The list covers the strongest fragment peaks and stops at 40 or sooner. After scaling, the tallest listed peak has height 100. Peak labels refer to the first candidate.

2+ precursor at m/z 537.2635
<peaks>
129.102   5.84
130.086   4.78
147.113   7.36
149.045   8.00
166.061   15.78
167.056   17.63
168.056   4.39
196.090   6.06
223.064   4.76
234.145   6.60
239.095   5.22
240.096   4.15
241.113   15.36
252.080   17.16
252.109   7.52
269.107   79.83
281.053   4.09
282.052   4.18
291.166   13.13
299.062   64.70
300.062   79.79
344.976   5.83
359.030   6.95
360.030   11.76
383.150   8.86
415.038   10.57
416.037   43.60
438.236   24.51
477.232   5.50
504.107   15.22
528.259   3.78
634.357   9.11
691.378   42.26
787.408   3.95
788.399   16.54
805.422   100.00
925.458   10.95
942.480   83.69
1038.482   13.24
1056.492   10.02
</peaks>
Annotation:
147.113,y1
234.145,y2
291.166,y3
438.236,y4
634.357,y6
691.378,y7
805.422,y8
942.480,y9
269.107,b2
383.150,b3
129.102,y1-18
130.086,y1-17
787.408,y8-18
788.399,y8-17
925.458,y9-17
241.113,a2
528.259,p-18^2
252.109,int. HN
Possible peptides:
1) MHNGPVFGSK 99%
PTMs: none
Molecular formula: C47H72N14O13S
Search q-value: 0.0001
Species: Trichoplusia ni
Neutral mass: 1072.512 Da
Order not shown by the fragments: P5-V6

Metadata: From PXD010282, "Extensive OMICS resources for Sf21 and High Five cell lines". The study covers Spodoptera frugiperda and Trichoplusia ni. The sample: strain: High Five; material: cells; extract: tryptic peptides, high pH reversed-phase prefractionated; method: MaxQuant Andromeda peak list, HCD FTMS. The digestion used trypsin. Charge deconvolution was applied to those fragments whose charge was readable.